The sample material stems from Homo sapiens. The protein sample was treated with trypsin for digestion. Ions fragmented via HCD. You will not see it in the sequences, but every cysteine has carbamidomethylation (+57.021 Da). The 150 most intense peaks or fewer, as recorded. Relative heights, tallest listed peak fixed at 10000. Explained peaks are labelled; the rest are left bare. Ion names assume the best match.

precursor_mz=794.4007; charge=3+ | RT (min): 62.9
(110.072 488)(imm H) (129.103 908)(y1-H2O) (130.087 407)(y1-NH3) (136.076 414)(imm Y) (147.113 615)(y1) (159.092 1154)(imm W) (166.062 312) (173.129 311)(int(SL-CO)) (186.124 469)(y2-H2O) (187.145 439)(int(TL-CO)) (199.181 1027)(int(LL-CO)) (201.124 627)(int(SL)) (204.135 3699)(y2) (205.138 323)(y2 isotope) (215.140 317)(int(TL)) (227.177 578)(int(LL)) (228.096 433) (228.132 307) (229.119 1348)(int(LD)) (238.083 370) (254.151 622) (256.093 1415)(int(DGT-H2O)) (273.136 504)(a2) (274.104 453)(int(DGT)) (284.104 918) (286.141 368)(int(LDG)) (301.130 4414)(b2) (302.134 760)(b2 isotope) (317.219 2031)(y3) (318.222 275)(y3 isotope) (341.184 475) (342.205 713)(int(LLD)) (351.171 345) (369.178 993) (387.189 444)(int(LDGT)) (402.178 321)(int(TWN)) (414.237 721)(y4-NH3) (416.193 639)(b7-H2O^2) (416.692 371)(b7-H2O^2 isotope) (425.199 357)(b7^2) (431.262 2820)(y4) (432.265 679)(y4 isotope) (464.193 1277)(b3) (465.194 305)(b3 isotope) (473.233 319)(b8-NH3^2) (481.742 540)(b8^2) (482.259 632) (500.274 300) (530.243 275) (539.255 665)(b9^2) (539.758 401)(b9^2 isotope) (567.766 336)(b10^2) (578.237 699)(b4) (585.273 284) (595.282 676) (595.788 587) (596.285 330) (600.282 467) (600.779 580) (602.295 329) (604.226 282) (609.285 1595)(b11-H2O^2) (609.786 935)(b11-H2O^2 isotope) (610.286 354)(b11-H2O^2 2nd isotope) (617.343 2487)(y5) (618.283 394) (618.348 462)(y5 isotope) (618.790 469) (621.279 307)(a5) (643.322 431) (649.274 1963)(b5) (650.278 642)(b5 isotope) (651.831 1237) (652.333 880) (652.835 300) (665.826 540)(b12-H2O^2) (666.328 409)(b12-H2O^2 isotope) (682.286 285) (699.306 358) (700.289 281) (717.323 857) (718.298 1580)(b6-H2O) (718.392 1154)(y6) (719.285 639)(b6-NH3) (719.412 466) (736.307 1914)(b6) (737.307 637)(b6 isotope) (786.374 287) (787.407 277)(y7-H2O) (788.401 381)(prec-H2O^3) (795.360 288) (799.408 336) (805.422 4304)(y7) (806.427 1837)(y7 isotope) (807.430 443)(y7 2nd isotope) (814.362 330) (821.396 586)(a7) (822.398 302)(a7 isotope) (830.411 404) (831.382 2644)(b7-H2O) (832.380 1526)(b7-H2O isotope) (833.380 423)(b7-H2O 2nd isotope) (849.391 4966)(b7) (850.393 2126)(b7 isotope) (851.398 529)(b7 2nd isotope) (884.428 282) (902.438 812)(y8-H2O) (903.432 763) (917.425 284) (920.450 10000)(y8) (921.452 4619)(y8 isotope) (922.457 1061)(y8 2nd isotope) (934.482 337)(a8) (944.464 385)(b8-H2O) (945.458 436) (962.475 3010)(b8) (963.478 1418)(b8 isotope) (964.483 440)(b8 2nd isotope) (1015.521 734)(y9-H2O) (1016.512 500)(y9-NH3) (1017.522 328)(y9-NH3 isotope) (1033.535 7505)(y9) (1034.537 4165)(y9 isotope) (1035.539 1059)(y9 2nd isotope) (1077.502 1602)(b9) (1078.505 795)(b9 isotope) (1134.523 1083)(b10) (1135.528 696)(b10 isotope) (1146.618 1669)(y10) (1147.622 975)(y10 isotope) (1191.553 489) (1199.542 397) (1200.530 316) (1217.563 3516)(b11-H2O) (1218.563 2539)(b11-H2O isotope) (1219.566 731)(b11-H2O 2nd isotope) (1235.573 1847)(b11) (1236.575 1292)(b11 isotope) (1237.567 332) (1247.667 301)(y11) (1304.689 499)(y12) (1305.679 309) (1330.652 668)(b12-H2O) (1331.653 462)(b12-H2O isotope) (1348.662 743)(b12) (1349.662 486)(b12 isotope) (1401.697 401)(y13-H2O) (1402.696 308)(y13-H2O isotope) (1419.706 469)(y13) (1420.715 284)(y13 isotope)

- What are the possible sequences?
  {"YHYNASLLDGTLLDSTWNLGK": 0.99}

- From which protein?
  Peptidyl-prolyl cis-trans isomerase FKBP9 (FKBP9, O95302), residues 394 to 414.

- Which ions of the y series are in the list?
  y1, y2, y3, y4, y5, y6, y7, y8, y9, y10, y11, y12 and y13.